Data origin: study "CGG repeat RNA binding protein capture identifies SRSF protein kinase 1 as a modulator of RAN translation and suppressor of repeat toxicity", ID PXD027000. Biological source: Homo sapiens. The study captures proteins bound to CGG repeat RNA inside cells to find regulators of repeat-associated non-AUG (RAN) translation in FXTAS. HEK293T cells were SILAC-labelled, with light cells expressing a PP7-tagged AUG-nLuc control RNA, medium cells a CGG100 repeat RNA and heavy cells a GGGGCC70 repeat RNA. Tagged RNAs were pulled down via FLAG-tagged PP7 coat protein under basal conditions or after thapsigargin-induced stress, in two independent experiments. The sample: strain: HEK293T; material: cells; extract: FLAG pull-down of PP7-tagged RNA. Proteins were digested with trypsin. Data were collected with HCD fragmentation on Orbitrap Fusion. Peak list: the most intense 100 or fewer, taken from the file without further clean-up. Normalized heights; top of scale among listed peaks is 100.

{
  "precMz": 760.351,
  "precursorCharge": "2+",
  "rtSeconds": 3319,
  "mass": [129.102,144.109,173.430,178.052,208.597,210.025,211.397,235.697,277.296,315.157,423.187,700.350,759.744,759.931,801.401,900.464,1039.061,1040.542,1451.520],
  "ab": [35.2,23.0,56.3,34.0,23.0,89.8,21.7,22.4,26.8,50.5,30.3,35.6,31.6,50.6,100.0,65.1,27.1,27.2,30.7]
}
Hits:
- ESTGNMVTGQTVC(cam)K(+8) | very likely, 90%
Elemental formula: C53[13C]6H102N16[15N]2O24S2 | Theoretical neutral mass: 1518.6898 Da | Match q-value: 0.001 | Taxon: Homo sapiens
Peak assignments:
315.16  y2
700.35  y6
801.40  y7
900.46  y8